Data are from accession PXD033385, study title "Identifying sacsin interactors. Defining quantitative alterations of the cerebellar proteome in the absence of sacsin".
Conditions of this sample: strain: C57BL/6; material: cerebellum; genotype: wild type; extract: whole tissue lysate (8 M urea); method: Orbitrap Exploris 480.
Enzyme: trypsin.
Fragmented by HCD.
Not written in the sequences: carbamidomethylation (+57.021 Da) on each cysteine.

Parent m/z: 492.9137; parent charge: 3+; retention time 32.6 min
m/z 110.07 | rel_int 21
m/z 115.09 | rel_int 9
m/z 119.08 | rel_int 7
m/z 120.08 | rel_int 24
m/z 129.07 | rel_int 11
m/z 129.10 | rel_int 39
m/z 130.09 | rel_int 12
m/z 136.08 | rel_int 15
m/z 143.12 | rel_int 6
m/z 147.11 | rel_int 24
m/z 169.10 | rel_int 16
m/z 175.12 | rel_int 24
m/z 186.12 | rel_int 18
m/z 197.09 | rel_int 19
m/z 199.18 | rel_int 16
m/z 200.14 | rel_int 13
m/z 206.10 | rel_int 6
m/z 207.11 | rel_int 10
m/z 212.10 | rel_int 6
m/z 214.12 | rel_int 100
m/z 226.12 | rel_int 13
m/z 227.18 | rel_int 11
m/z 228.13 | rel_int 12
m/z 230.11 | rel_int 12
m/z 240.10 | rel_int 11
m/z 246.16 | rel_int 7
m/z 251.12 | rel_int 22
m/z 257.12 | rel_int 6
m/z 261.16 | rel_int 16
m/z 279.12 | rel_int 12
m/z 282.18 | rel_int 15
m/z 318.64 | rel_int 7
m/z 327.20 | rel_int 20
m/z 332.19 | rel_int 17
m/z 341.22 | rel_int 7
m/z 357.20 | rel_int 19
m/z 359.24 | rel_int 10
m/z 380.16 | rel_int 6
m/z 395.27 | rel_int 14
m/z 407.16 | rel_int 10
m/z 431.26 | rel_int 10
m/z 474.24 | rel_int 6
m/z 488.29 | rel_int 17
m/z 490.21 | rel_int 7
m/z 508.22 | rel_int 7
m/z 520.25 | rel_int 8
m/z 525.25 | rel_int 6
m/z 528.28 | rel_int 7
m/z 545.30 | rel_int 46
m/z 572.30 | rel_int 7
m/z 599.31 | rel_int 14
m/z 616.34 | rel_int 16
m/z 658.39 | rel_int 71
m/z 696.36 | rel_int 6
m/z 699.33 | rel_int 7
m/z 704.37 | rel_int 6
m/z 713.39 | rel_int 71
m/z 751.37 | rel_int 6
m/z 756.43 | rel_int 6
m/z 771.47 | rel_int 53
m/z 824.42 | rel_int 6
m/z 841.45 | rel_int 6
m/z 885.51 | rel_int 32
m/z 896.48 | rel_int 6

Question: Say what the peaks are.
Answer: [(175.12, "y1 +R"), (246.16, "y2 +A"), (359.24, "y3 +L"), (616.34, "y5 +QE"), (713.39, "y6 +P"), (357.20, "y6(2+)"), (841.45, "y7 +Q"), (279.12, "b2 +MF"), (380.16, "b3 +T"), (508.22, "b4 +Q"), (599.31, "y5-NH3"), (696.36, "y6-NH3"), (824.42, "y7-NH3"), (490.21, "b4-H2O"), (251.12, "a2"), (120.08, "imm. F")]

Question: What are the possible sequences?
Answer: MFTQQQPQELAR
Match probability: 99%
Not ruled out: n/a

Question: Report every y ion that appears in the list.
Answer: y1, y2, y3, y5, y6 and y7.